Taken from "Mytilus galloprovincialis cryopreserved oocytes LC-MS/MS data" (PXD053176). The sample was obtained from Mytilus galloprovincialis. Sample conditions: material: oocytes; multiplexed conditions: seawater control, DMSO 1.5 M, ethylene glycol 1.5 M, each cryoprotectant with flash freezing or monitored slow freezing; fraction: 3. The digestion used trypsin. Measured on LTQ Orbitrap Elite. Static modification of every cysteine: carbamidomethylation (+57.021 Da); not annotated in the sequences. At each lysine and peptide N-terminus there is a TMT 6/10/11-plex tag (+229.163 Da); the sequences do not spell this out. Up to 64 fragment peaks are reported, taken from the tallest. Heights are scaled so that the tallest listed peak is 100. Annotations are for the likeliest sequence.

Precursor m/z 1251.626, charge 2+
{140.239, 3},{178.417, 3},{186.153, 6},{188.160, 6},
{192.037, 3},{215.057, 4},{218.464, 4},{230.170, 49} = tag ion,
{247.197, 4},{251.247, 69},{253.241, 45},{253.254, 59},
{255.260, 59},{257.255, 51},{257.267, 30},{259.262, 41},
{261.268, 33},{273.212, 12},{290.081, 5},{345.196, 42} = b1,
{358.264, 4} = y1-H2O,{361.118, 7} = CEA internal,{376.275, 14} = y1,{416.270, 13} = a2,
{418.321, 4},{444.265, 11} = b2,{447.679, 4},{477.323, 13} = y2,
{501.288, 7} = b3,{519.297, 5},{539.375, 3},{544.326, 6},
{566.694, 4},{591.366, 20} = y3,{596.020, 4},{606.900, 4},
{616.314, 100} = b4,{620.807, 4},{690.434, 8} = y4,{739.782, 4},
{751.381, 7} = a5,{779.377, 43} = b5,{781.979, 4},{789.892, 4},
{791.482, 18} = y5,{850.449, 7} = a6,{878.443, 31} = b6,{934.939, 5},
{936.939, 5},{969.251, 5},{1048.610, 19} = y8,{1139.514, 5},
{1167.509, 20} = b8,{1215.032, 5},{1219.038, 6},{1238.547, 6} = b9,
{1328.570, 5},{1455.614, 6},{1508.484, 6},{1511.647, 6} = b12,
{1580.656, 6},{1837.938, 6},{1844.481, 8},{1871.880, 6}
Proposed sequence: DVGDYVCEATDGTVTVNTK (prob. 99%)
PTMs: only the fixed ones; Chemical formula: C100[13C]8H174N24[15N]2O39S; Intensity explained: 44%; Backbone bonds with an ion: 15 of 18; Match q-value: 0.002; Source protein: Obscurin-RhoGEF (MGAL_10B050380, A0A8B6D3Z8); Protein's organism: Mytilus galloprovincialis; Observed mass: 2501.237 Da; Cleavage: one end was not made by the enzyme; Residues the ladder does not order: C7-E8, T10-D11, T13-V14